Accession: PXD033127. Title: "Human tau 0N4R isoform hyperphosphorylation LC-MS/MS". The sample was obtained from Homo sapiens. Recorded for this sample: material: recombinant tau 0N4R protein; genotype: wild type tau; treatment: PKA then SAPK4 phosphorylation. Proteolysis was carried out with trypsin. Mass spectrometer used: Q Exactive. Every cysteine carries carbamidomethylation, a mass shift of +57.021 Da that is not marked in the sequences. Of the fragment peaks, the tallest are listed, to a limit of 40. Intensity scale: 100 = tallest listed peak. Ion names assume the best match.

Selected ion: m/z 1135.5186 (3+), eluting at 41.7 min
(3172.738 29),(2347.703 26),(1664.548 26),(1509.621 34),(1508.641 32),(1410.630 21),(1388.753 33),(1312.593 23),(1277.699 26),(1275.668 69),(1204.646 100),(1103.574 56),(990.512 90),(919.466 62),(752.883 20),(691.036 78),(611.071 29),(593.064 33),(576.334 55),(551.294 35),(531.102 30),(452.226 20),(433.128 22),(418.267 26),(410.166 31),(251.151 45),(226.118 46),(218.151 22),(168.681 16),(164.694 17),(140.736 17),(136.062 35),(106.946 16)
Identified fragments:
218.151 → y2
226.118 → internal PQ
251.151 → b2
418.267 → y4
452.226 → b4
551.294 → b5
576.334 → y6
919.466 → y9
990.512 → y10
1103.574 → y11
1204.646 → y12
1275.668 → y13
1388.753 → y14
1508.641 → b14
Possible identities:
  HLSNVSST[+79.9663]GSIDMVDS[+79.9663]PQLATLADEVSASLAK picked at isotope +1	20%
  HLSNVSS[+79.9663]TGSIDMVDS[+79.9663]PQLATLADEVSASLAK picked at isotope +1	20%
  HLSNVSSTGS[+79.9663]IDMVDS[+79.9663]PQLATLADEVSASLAK picked at isotope +1	20%
  HLSNVS[+79.9663]STGSIDMVDS[+79.9663]PQLATLADEVSASLAK picked at isotope +1	15%
The doubt is over which residue is modified.